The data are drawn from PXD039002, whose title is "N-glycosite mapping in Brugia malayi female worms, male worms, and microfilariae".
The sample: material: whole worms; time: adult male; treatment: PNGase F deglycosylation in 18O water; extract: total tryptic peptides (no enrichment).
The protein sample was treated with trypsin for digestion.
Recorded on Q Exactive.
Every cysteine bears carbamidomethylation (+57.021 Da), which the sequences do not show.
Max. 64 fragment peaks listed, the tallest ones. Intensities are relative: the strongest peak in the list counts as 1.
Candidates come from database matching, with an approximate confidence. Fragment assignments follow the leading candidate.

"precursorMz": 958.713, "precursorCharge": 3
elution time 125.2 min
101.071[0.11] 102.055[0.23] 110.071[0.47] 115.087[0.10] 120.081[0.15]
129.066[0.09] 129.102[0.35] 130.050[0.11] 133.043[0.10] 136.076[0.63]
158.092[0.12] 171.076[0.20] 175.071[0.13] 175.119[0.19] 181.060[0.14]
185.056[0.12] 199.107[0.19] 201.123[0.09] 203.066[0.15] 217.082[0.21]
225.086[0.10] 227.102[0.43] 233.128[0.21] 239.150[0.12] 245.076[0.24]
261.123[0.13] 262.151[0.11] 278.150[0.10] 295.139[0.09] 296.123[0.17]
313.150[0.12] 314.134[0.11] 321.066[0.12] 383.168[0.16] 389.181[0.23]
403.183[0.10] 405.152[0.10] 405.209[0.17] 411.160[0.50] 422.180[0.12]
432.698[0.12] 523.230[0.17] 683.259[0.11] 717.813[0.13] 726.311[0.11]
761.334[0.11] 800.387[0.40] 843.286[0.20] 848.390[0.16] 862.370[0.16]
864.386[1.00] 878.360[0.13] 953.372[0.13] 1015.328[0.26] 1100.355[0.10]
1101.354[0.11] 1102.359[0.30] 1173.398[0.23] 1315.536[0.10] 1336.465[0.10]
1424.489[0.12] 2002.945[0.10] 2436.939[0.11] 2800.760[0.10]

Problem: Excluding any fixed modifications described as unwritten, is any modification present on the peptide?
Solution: Modifications to report: none.

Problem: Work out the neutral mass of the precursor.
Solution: Computed: 2873.117 Da. Method: (m/z − 1.00728) × 3.

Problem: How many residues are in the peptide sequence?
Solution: 24 residues.

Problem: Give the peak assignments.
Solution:
ion	m/z
y1	175.12
y2	262.15
y3	422.18
y4	523.23
y5	683.26
y6	843.29
y8	1015.33
y9	1102.36
y10	1173.40
y11	1336.47
y22++	1315.54
b2	245.08
b6	761.33
b12++	726.31
y1-NH3	158.09
y3-NH3	405.15
b12-NH3++	717.81
b15-NH3++	878.36
a2	217.08
a3	314.13
internal PYQ	389.18
immonium Q	101.07
immonium E	102.06
immonium F	120.08
immonium C(cam)	133.04
immonium Y	136.08

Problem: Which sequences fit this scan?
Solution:
* DEPYQKPESFTESYASGDCCTCSR (99%)

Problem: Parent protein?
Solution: Bm2786, isoform a (bma-col-14, A0A0J9XPS3), residues 109 to 132; the same sequence is also encoded elsewhere (other genes: 2).